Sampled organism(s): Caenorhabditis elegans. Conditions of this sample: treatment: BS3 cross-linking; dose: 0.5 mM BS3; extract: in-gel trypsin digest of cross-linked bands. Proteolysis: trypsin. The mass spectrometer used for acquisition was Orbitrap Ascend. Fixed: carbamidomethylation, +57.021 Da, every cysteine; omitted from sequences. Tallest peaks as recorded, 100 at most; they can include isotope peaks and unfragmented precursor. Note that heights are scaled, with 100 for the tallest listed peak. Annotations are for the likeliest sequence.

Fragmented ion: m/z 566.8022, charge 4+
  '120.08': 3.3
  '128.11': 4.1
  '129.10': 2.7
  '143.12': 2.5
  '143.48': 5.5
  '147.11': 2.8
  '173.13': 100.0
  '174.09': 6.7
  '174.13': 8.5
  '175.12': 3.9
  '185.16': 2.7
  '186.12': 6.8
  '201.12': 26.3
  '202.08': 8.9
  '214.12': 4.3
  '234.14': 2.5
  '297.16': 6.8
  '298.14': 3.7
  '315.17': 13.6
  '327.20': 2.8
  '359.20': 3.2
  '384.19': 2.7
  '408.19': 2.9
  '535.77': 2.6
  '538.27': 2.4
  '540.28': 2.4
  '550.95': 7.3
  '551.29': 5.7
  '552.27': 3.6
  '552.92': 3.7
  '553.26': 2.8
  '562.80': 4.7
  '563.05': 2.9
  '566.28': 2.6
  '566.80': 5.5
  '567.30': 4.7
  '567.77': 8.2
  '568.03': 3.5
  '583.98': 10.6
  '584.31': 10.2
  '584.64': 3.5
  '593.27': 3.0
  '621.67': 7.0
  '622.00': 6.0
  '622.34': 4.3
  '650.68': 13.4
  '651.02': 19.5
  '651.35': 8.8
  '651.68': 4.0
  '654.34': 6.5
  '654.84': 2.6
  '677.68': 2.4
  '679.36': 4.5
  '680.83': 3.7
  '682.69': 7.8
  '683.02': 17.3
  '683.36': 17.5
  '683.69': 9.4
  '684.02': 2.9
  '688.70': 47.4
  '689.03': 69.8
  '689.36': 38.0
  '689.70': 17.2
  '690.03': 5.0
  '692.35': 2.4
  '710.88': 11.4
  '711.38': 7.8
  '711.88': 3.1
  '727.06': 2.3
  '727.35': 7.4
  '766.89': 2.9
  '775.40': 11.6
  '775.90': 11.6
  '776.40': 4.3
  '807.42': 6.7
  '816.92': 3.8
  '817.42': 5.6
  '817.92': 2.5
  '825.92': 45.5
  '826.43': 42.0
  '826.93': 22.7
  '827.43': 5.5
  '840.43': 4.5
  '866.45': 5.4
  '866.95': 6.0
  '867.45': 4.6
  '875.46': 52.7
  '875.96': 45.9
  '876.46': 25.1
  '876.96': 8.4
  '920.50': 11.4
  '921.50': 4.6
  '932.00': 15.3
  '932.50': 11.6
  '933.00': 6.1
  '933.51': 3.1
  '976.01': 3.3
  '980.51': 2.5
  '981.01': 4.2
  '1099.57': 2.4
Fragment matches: 129.10 y1-H2O, 147.11 y1, 173.13 a2, 174.09 int. NS-CO, 174.13 a2 M+1, 201.12 b2, 202.08 int. NS, 234.14 y2, 297.16 b3-H2O, 298.14 b3-NH3, 315.17 b3, 384.19 b4-H2O, 550.95 y13 3+, 551.29 y13 3+ M+1, 552.27 y4, 583.98 y14 3+, 584.31 y14 3+ M+1, 584.64 y14 3+ M+2, 621.67 y15 3+, 622.00 y15 3+ M+1, 622.34 y15 3+ M+2, 650.68 y16 3+, 651.02 y16 3+ M+1, 651.35 y16 3+ M+2, 651.68 y16 3+ M+3, 654.34 y10 2+, 654.84 y10 2+ M+1, 688.70 y17 3+, 689.03 y17 3+ M+1, 689.36 y17 3+ M+2, 689.70 y17 3+ M+3, 710.88 y11 2+, 711.38 y11 2+ M+1, 711.88 y11 2+ M+2, 766.89 y12-NH3 2+, 775.40 y12 2+, 775.90 y12 2+ M+1, 776.40 y12 2+ M+2, 816.92 y13-H2O 2+, 817.42 y13-NH3 2+, 817.92 y13-NH3 2+ M+1, 825.92 y13 2+, 826.43 y13 2+ M+1, 826.93 y13 2+ M+2, 827.43 y13 2+ M+3, 866.45 y14-H2O 2+, 866.95 y14-H2O 2+ M+1, 867.45 y14-H2O 2+ M+2, 875.46 y14 2+, 875.96 y14 2+ M+1, 876.46 y14 2+ M+2, 876.96 y14 2+ M+3, 932.00 y15 2+, 932.50 y15 2+ M+1, 933.00 y15 2+ M+2, 933.51 y15 2+ M+3
Peptide: SLNSIVTELENKRIDW[+3.9949]QSK (0.85)
PTMs: oxidation to kynurenine on W16
Chemical formula: C97H162N28O34
Calculated monoisotopic mass: 2263.1808 Da
Precursor mass error: -0.5 ppm
Share of listed intensity explained: 80%
Cleavages seen: 11 of 18
Taxon: Caenorhabditis elegans
Residues the ladder does not order: S1-L2, E10-D15, W16-Q17